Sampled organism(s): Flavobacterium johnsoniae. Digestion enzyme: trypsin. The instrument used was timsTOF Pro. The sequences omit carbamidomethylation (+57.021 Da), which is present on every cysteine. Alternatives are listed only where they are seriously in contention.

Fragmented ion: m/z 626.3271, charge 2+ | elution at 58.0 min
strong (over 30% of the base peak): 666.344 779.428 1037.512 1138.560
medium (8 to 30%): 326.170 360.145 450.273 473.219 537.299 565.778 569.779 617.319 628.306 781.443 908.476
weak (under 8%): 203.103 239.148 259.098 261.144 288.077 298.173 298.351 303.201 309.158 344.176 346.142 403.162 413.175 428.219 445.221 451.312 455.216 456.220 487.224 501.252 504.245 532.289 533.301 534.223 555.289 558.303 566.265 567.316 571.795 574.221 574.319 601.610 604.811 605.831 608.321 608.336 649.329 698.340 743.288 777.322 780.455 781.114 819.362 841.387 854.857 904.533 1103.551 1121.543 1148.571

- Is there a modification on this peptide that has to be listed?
  None to report.

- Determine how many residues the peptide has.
  The peptide has 11 residues.

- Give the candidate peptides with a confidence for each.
  LTEELESFGVK
Assignment confidence: very strong, 99%

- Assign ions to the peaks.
  303.201 y(3) | 326.170 b(3)-H2O | 344.176 b(3) | 450.273 y(4) | 455.216 b(4)-H2O | 473.219 b(4) | 537.299 y(5) | 569.779 y(10)^2+ | 617.319 precursor-H2O^2+ | 649.329 y(6)-NH3 | 666.344 y(6) | 779.428 y(7) | 908.476 y(8) | 1037.512 y(9) | 1121.543 y(10)-NH3 | 1138.560 y(10)

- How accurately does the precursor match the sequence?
  The m/z should be 626.3270 in theory, so the error is +0.2 ppm.

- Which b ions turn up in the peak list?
  b3 and b4.

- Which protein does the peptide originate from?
  Na+/H+-dicarboxylate symporter (SAMN05444388_10245, A0A1M5ID23), residues 290 to 300.

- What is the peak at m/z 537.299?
  Peak m/z 537.299 -> y(5): the last 5 residues (SFGVK), charge 1+.